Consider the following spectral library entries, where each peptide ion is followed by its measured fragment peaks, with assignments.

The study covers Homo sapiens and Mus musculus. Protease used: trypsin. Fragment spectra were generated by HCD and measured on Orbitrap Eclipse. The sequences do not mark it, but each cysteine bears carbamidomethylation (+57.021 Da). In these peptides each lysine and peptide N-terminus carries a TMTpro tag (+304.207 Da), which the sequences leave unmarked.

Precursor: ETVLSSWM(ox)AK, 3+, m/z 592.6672
120.081 23
136.076 7
158.060 7
159.092 75 immonium W
170.060 6
175.087 30
181.479 11
230.170 12
233.180 10
253.097 9
303.201 8
305.215 17 intact tag
342.130 17
376.252 12
388.288 7
434.257 24 b1+
451.320 78 y1+
503.352 5
507.310 6 a2+
517.294 11 b2-H2O+
522.357 83 y2+
523.320 8
532.342 6
535.305 64 b2+
538.352 8
605.394 29 y3-CH4SO+
606.380 13 a3+
616.363 13 b3-H2O+
616.435 6
624.368 7
634.373 100 b3+
653.397 9
669.392 14 y3+
738.410 29
747.457 40 b4+
816.478 17 b5-H2O+
834.489 15 b5+
885.499 13
903.510 34 b6-H2O+
921.520 12 b6+
Confidence in the match: 99%

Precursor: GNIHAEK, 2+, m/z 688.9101
136.075 9
175.086 11
175.119 28
181.473 89
181.480 71
230.170 29
231.061 9
233.180 32
245.076 14
274.187 36
302.098 11
305.215 29 intact tag
323.225 10
360.103 13
362.236 22 b1+
388.288 15
448.284 21 a2+
451.320 50 y1+
476.279 100 b2+
561.368 65 a3+
580.363 35 y2+
589.363 73 b3+
651.399 73 y3+
659.348 10
698.426 46 a4+
726.422 91 b4+
765.364 10
769.463 13 a5+
788.458 70 y4+
797.458 38 b5+
846.411 17
926.501 44 b6+
944.511 12
947.460 13
1054.606 25
1198.653 24
1215.679 84
1218.688 26
1219.690 34
1221.698 48
Confidence in the match: 99%

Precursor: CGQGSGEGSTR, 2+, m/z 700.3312
149.594 5
149.603 10
149.608 15
149.613 10
149.622 5
158.092 7 y1-NH3+
175.118 25 y1+
181.477 25
230.170 10
259.140 8 y2-NH3+
276.166 6 y2+
305.214 5 intact tag
420.220 39 y4+
437.250 5 a1+
465.245 13 b1+
522.266 6 b2+
606.284 7 y6+
650.324 9 b3+
707.346 5 b4+
750.337 12 y8+
794.378 7 b5+
851.398 7 b6+
935.417 21 y10+
952.447 5 a7+
980.442 10 b7+
1037.463 5 b8+
1095.446 8
1167.482 5
1170.491 15
1221.497 10
1224.511 7
1225.510 16
1226.511 18
1227.512 22
1238.517 34
1239.517 47
1241.528 16
1242.530 60
1243.532 63
1244.536 100
Confidence in the match: 99%

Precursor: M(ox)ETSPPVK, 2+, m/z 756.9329
175.119 4
181.476 28
230.170 14
232.177 5
233.180 12
277.219 4
305.214 19 intact tag
322.241 5
348.220 35
388.252 9
388.288 5
434.257 4
451.320 33 y1+
517.294 12 b2-CH4SO+
548.372 6
583.358 6
584.357 10
586.367 4
587.367 5
589.374 6
618.342 12 b3-CH4SO+
647.441 19 y3+
664.358 5
677.378 9
681.915 16
682.340 5 b3+
687.363 8
705.373 25 b4-CH4SO+
724.934 34 prec-CH4SO++
744.494 100 y4+
769.371 9 b4+
831.525 16 y5+
932.570 4 y6+
998.547 7 b7-CH4SO+
1061.616 5 y7+
1287.723 14
1290.732 6
1291.733 11
1293.741 7
1294.740 8
Confidence in the match: 99%